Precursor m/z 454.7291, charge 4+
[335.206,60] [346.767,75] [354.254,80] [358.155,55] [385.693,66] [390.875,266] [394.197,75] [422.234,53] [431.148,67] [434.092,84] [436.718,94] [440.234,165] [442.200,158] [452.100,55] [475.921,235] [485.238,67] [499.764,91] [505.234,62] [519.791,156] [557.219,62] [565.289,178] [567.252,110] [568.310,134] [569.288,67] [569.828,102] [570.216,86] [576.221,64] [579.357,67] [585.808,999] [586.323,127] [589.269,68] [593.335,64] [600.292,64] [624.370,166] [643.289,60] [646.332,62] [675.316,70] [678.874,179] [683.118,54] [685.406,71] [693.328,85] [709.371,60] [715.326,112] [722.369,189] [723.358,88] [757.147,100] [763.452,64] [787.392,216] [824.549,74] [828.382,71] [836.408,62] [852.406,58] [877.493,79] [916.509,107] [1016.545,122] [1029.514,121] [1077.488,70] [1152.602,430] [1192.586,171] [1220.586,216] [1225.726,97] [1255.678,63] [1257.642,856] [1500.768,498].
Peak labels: y7-NH3++ at 385.693 | y11+++ at 390.875 | y7++ at 394.197 | b5-H2O at 442.200 | y9-H2O++ at 499.764 | y11++ at 585.808 | y14++ at 722.369 | y7 at 787.392 | y9 at 1016.545 | b11 at 1029.514 | y11-H2O at 1152.602 | y12 at 1257.642 | y15 at 1500.768
Candidate peptides:
#1 EVSGSVSPGTKSEVHTSK, 90%
Molecular formula: C75H126N22O30; Calculated mass: 1814.9010 Da; Intensity explained: 46%; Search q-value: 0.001

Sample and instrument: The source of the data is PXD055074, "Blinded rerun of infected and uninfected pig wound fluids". The sample under study is from Sus scrofa domesticus. Sample conditions: material: wound fluid from dressing; time: 24 hours post infection (day 1); extract: endogenous peptides (30 kDa filtrate). Digestion: trypsin. Instrument = timsTOF HT.